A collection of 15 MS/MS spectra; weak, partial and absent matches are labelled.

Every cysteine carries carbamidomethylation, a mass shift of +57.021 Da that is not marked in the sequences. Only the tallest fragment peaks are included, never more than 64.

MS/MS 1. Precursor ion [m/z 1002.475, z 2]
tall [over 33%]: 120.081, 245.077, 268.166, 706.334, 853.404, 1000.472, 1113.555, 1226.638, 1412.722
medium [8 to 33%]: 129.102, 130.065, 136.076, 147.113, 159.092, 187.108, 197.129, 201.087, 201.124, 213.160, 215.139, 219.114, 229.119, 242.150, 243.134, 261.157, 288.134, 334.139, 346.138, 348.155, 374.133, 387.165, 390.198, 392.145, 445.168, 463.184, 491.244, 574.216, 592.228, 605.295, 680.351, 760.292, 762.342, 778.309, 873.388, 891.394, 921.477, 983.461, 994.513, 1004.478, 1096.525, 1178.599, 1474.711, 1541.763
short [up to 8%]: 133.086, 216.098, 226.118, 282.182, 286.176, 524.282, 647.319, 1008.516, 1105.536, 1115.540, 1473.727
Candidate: EDFAEWLLFFTNTENK
Probability correct: 99%
PTMs: none
Identified fragments: {"147.113": "y1", "261.157": "y2", "390.198": "y3", "491.244": "y4", "605.295": "y5", "706.334": "y6", "853.404": "y7", "1000.472": "y8", "1113.555": "y9", "1226.638": "y10", "1412.722": "y11", "1541.763": "y12", "245.077": "b2", "392.145": "b3", "463.184": "b4", "592.228": "b5", "778.309": "b6", "891.394": "b7", "1004.478": "b8", "129.102": "y1-H2O", "983.461": "y8-NH3", "1096.525": "y9-NH3", "374.133": "b3-H2O", "445.168": "b4-H2O", "574.216": "b5-H2O", "760.292": "b6-H2O", "873.388": "b7-H2O", "201.087": "AE internal", "216.098": "TN internal", "219.114": "FA internal", "334.139": "DFA internal", "348.155": "FAE internal", "387.165": "AEW internal", "120.081": "imm F", "159.092": "imm W"}

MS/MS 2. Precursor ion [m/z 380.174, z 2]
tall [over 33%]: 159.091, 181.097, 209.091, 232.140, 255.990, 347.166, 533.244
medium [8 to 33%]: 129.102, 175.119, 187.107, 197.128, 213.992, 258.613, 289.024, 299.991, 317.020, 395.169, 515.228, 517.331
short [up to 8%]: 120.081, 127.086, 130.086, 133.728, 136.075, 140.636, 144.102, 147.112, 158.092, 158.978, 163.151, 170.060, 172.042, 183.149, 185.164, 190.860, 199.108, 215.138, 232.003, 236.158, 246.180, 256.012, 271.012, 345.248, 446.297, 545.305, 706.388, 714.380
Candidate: EPWDGR
Probability correct: 90%
PTMs: none
Identified fragments: {"175.119": "y1", "232.140": "y2", "347.166": "y3", "533.244": "y4", "158.092": "y1-NH3", "515.228": "y4-H2O", "258.613": "y4-NH3^2", "209.091": "b2-H2O", "395.169": "b3-H2O", "199.108": "a2", "159.091": "imm W"}

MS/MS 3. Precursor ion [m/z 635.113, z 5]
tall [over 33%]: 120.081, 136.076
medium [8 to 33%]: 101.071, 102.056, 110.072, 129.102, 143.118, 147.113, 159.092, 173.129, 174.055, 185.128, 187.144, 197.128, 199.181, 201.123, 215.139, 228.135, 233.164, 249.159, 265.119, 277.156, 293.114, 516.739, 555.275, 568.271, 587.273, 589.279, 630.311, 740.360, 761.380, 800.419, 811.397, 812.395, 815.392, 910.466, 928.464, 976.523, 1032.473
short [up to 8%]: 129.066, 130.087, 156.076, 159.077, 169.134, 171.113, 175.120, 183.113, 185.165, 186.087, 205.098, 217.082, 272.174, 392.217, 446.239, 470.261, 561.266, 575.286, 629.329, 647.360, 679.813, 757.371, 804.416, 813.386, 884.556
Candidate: FGAFHSPALEDADFDGKPM(ox)VLVAGQYSTGK
Probability correct: 90%
PTMs: oxidation on M19
Identified fragments: {"147.113": "y1", "392.217": "y4", "555.275": "y5", "740.360": "y7", "811.397": "y8", "910.466": "y9", "205.098": "b2", "815.392": "b8", "928.464": "b9", "679.813": "b13^2", "129.102": "y1-H2O", "130.087": "y1-NH3", "228.135": "VAG internal", "101.071": "imm Q", "102.056": "imm E", "110.072": "imm H", "120.081": "imm F", "136.076": "imm Y"}

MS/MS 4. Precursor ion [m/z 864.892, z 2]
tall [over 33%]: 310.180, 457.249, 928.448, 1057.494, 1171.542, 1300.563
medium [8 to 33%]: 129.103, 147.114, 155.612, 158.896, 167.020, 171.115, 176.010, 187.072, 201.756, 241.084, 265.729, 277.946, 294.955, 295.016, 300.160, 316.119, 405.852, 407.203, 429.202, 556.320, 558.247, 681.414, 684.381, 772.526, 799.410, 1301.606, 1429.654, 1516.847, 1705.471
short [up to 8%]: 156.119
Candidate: IGEEENEEDQVFYK
Probability correct: 99%
PTMs: none
Identified fragments: {"147.114": "y1", "310.180": "y2", "457.249": "y3", "556.320": "y4", "684.381": "y5", "799.410": "y6", "928.448": "y7", "1057.494": "y8", "1171.542": "y9", "171.115": "b2", "300.160": "b3", "429.202": "b4", "558.247": "b5", "129.103": "y1-H2O", "187.072": "GE internal", "316.119": "GEE internal"}

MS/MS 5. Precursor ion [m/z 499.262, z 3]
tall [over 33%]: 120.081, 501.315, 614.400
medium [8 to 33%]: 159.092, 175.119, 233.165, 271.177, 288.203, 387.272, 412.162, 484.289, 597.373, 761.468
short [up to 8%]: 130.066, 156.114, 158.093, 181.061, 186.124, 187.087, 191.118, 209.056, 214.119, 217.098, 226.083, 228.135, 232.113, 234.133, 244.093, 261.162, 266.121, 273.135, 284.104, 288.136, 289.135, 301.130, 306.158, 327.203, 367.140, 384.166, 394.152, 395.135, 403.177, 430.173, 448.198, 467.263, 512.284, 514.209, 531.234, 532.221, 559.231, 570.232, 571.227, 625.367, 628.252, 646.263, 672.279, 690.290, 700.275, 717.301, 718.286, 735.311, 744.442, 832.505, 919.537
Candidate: ENWFSAFLNVLR
Probability correct: 99%
PTMs: none
Identified fragments: {"175.119": "y1", "288.203": "y2", "387.272": "y3", "501.315": "y4", "614.400": "y5", "761.468": "y6", "832.505": "y7", "919.537": "y8", "244.093": "b2", "430.173": "b3", "735.311": "b6", "158.093": "y1-NH3", "271.177": "y2-NH3", "484.289": "y4-NH3", "597.373": "y5-NH3", "744.442": "y6-NH3", "226.083": "b2-H2O", "412.162": "b3-H2O", "559.231": "b4-H2O", "646.263": "b5-H2O", "717.301": "b6-H2O", "718.286": "b6-NH3", "186.124": "NV-CO internal", "214.119": "NV internal", "228.135": "LN internal", "233.165": "FL-CO internal", "261.162": "FL internal", "273.135": "NW-CO internal", "301.130": "NW internal", "327.203": "LNV internal", "448.198": "NWF internal", "120.081": "imm F", "159.092": "imm W"}

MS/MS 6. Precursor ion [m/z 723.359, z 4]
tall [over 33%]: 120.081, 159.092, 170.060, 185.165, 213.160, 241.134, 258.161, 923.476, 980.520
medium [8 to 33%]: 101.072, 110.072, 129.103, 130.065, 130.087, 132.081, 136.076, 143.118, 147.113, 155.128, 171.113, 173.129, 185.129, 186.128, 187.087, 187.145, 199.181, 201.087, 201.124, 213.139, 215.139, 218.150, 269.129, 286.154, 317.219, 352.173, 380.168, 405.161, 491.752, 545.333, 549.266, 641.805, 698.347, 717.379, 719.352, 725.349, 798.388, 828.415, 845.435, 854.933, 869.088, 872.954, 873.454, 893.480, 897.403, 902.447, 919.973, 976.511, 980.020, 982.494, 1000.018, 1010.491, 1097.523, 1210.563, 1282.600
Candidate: WVGGQHPCFIIAEIGQN(deam)HQGDLDVAK
Probability correct: 98%
PTMs: deamidation on N17
Identified fragments: {"147.113": "y1", "218.150": "y2", "317.219": "y3", "545.333": "y5", "717.379": "y7", "845.435": "y8", "982.494": "y9", "491.752": "y9^2", "1097.523": "y10", "549.266": "y10^2", "1282.600": "y12", "641.805": "y12^2", "698.347": "y13^2", "798.388": "y15^2", "854.933": "y16^2", "869.088": "y24^3", "286.154": "b2", "725.349": "b19^3", "129.103": "y1-H2O", "130.087": "y1-NH3", "201.124": "y2-NH3", "828.415": "y8-NH3", "258.161": "a2", "143.118": "IG-CO internal", "171.113": "IG internal", "185.129": "IA internal", "201.087": "AE internal", "380.168": "GGQH internal", "405.161": "PCF internal", "101.072": "imm Q", "110.072": "imm H", "120.081": "imm F", "159.092": "imm W"}

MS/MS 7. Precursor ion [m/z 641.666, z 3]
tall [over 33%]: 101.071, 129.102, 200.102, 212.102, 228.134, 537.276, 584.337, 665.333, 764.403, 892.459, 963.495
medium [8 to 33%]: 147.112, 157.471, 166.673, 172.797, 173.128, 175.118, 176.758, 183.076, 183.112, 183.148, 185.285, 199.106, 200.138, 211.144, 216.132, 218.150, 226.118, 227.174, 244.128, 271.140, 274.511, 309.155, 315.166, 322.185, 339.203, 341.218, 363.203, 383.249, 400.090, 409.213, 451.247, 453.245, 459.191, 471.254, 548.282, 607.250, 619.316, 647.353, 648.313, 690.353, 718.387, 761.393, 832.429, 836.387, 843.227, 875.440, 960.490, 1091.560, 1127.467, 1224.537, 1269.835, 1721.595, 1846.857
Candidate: GGPPPAAAAAAQAQVQGASFR
Probability correct: 99%
PTMs: none
Identified fragments: {"175.118": "y1", "322.185": "y2", "409.213": "y3", "537.276": "y5", "665.333": "y6", "764.403": "y7", "892.459": "y8", "963.495": "y9", "1091.560": "y10", "212.102": "b3", "309.155": "b4", "548.282": "b7", "619.316": "b8", "690.353": "b9", "761.393": "b10", "832.429": "b11", "960.490": "b12", "648.313": "y6-NH3", "875.440": "y8-NH3", "200.102": "AQ internal", "200.138": "QV-CO internal", "228.134": "QV internal", "271.140": "AAQ internal", "363.203": "PPPA internal", "453.245": "PAAAAA internal", "101.071": "imm Q"}

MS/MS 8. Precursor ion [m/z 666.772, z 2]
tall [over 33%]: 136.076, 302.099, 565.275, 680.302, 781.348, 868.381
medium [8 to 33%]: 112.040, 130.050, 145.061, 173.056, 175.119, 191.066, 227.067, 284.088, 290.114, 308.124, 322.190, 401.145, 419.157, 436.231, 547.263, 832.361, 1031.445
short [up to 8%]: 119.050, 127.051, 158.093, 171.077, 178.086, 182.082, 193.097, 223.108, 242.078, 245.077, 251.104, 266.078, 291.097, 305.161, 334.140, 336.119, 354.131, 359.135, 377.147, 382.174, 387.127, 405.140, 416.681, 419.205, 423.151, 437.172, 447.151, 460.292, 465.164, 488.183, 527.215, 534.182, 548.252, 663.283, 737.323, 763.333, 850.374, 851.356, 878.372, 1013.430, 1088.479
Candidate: (carb)-SNGYSTDENFR
Probability correct: 90%
PTMs: carbamylation on the N-terminus
Identified fragments: {"175.119": "y1", "322.190": "y2", "436.231": "y3", "565.275": "y4", "680.302": "y5", "781.348": "y6", "868.381": "y7", "1031.445": "y8", "158.093": "y1-NH3", "305.161": "y2-NH3", "419.205": "y3-NH3", "547.263": "y4-H2O", "548.252": "y4-NH3", "763.333": "y6-H2O", "382.174": "y6-H2O^2", "850.374": "y7-H2O", "851.356": "y7-NH3", "1013.430": "y8-H2O", "223.108": "YS-CO internal", "227.067": "DE-H2O internal", "245.077": "DE internal", "251.104": "YS internal", "290.114": "GYS-H2O internal", "308.124": "GYS internal", "136.076": "imm Y"}

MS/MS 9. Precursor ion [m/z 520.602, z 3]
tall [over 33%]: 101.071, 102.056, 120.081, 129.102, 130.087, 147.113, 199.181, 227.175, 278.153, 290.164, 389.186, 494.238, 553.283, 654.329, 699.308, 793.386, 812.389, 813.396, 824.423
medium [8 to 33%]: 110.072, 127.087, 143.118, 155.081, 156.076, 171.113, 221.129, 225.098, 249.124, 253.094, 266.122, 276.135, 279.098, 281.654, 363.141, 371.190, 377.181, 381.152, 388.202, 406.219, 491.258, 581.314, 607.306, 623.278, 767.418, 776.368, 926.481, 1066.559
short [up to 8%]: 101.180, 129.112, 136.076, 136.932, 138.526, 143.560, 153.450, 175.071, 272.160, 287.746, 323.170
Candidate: LN(deam)HQLEGLTFQMK
Probability correct: 60%
Next best: LNHQ(deam)LEGLTFQMK (confidence 35%)
The peaks do not settle the modification site.
Identified fragments for the first candidate: {"147.113": "y1", "278.153": "y2", "406.219": "y3", "553.283": "y4", "654.329": "y5", "767.418": "y6", "824.423": "y7", "1066.559": "y9", "494.238": "b4", "793.386": "b7", "129.102": "y1-H2O", "130.087": "y1-NH3", "388.202": "y3-H2O", "389.186": "y3-NH3", "776.368": "b7-NH3", "143.118": "GL-CO internal", "171.113": "GL internal", "221.129": "TF-CO internal", "225.098": "N(deam)H-CO internal", "249.124": "TF internal", "253.094": "N(deam)H internal", "272.160": "GLT internal", "276.135": "FQ internal", "371.190": "QLE internal", "377.181": "TFQ internal", "381.152": "N(deam)HQ internal", "101.071": "imm Q", "102.056": "imm E", "110.072": "imm H", "120.081": "imm F"}

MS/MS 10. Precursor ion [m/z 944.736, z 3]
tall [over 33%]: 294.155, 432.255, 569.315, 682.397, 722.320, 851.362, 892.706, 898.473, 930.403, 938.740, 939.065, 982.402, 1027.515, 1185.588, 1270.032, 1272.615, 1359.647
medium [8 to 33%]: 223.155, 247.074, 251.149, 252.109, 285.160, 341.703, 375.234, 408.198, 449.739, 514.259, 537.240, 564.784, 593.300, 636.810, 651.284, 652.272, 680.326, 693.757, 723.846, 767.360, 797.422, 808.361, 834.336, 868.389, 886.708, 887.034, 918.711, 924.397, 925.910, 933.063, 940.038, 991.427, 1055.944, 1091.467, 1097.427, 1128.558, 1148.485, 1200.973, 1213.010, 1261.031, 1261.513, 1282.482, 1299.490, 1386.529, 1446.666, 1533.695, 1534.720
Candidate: (carb)-LHNENAEMDSDSSSSGTETDLHGSLR
Probability correct: 99%
PTMs: carbamylation on the N-terminus
Identified fragments: {"375.234": "y3", "432.255": "y4", "569.315": "y5", "285.160": "y5^2", "682.397": "y6", "341.703": "y6^2", "797.422": "y7", "898.473": "y8", "449.739": "y8^2", "1027.515": "y9", "514.259": "y9^2", "1128.558": "y10", "564.784": "y10^2", "1185.588": "y11", "593.300": "y11^2", "1272.615": "y12", "636.810": "y12^2", "1359.647": "y13", "680.326": "y13^2", "1446.666": "y14", "723.846": "y14^2", "1533.695": "y15", "767.360": "y15^2", "868.389": "y17^2", "925.910": "y18^2", "991.427": "y19^2", "1055.944": "y20^2", "1091.467": "y21^2", "1148.485": "y22^2", "1213.010": "y23^2", "1270.032": "y24^2", "892.706": "y25^3", "294.155": "b2", "408.198": "b3", "537.240": "b4", "651.284": "b5", "722.320": "b6", "851.362": "b7", "982.402": "b8", "1097.427": "b9", "1299.490": "b11", "1386.529": "b12", "693.757": "b12^2", "1200.973": "b22^2", "1261.031": "y24-H2O^2", "1261.513": "y24-NH3^2", "834.336": "b7-NH3", "938.740": "parent-H2O^3", "939.065": "parent-NH3^3", "223.155": "LH-CO internal", "247.074": "MD internal", "251.149": "LH internal", "252.109": "HN internal"}

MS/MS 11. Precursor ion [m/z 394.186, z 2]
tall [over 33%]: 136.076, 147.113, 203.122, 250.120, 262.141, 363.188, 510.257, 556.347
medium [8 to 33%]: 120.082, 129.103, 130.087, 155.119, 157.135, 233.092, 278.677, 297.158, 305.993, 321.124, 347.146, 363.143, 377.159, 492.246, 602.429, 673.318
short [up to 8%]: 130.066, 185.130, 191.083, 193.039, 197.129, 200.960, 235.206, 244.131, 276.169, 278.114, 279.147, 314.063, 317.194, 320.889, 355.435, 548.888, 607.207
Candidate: NYFTDK
Probability correct: 99%
PTMs: none
Identified fragments: {"147.113": "y1", "262.141": "y2", "363.188": "y3", "510.257": "y4", "673.318": "y5", "278.114": "b2", "129.103": "y1-H2O", "130.087": "y1-NH3", "244.131": "y2-H2O", "492.246": "y4-H2O", "250.120": "a2", "120.082": "imm F", "136.076": "imm Y"}

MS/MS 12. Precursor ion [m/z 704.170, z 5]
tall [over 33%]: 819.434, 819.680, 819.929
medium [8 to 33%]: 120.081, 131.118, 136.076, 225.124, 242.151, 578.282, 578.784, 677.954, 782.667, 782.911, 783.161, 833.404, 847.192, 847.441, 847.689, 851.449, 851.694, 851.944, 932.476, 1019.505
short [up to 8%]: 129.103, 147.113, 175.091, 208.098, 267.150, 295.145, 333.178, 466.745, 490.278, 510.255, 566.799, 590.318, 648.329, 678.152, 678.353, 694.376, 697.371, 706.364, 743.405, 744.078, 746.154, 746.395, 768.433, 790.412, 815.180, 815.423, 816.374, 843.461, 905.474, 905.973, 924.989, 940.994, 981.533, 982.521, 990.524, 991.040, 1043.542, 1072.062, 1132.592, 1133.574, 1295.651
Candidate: IQFFAIEIARN(deam)REGYNKAVYISVQDKEGEK
Probability correct: 80%
Next best: IQFFAIEIARNREGYN(deam)KAVYISVQDKEGEK (confidence 5%)
The peaks do not settle the modification site.
Identified fragments for the first candidate: {"147.113": "y1", "333.178": "y3", "590.318": "y5", "833.404": "y7", "932.476": "y8", "466.745": "y8^2", "1019.505": "y9", "510.255": "y9^2", "1132.592": "y10", "566.799": "y10^2", "1295.651": "y11", "648.329": "y11^2", "1043.542": "y27^3", "242.151": "b2", "905.474": "b15^2", "129.103": "y1-H2O", "816.374": "y7-NH3", "225.124": "b2-NH3", "815.423": "b14-NH3^2", "120.081": "imm F", "136.076": "imm Y", "905.973": "b15^2 M+1"}

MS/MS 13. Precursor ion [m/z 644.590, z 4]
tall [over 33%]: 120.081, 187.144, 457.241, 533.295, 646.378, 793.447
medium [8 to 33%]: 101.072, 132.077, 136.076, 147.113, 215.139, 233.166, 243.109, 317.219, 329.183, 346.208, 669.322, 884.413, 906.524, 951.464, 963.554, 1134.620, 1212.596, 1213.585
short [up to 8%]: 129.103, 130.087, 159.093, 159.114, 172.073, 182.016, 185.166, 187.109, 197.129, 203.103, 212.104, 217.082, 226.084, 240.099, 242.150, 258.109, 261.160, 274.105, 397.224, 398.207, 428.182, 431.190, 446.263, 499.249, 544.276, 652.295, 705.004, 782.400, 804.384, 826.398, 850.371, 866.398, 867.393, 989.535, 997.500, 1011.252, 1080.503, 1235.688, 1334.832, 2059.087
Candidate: TLNQPDSQLQLTTGNGLFLSEGLK as its M+1 isotope
Probability correct: 80%
Next best: TLNQPDSQLQ(deam)LTTGNGLFLSEGLK (confidence 10%); none of these (confidence 10%)
The 1 Da shift has two readings: isotope or deamidation.
Identified fragments for the first candidate: {"147.113": "y1", "317.219": "y3", "159.114": "y3^2", "446.263": "y4", "533.295": "y5", "646.378": "y6", "793.447": "y7", "397.224": "y7^2", "906.524": "y8", "963.554": "y9", "1134.620": "y11", "215.139": "b2", "329.183": "b3", "457.241": "b4", "669.322": "b6", "884.413": "b8", "997.500": "b9", "129.103": "y1-H2O", "130.087": "y1-NH3", "197.129": "b2-H2O", "652.295": "b6-NH3", "866.398": "b8-H2O", "867.393": "b8-NH3", "187.144": "a2", "172.073": "GN internal", "203.103": "TT internal", "217.082": "SE internal", "233.166": "LF-CO internal", "242.150": "QL internal", "243.109": "NQ internal", "261.160": "LF internal", "274.105": "SEG internal", "428.182": "QPDS internal", "101.072": "imm Q", "120.081": "imm F"}

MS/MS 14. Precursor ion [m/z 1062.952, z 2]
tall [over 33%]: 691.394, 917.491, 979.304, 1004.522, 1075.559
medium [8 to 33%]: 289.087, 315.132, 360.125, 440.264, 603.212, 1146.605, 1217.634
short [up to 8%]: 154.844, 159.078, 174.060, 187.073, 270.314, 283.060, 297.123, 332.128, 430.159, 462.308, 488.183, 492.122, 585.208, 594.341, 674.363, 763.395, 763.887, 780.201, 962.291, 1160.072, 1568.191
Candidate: (carb)-M(ox)DAQDCQAAASPEPPGPPAR
Probability correct: 90%
PTMs: carbamylation on the N-terminus and oxidation on M1
Identified fragments: {"440.264": "y4", "594.341": "y6", "691.394": "y7", "917.491": "y9", "1004.522": "y10", "1075.559": "y11", "1146.605": "y12", "1217.634": "y13", "674.363": "y7-NH3", "159.078": "AS internal", "187.073": "DA internal", "315.132": "DAQ internal", "430.159": "DAQD internal"}

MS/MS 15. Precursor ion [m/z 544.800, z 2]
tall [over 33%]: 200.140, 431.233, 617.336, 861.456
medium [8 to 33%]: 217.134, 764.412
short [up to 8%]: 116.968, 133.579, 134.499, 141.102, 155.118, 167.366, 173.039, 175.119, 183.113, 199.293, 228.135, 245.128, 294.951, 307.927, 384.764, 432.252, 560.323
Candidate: NIPFGQSAVR
Probability correct: 90%
PTMs: none
Identified fragments: {"175.119": "y1", "432.252": "y4", "560.323": "y5", "617.336": "y6", "764.412": "y7", "861.456": "y8", "431.233": "y8^2", "228.135": "b2", "200.140": "a2", "217.134": "PF-CO internal", "245.128": "PF internal"}

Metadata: Sample organism: Homo sapiens. enzyme=trypsin. Fragmentation: HCD.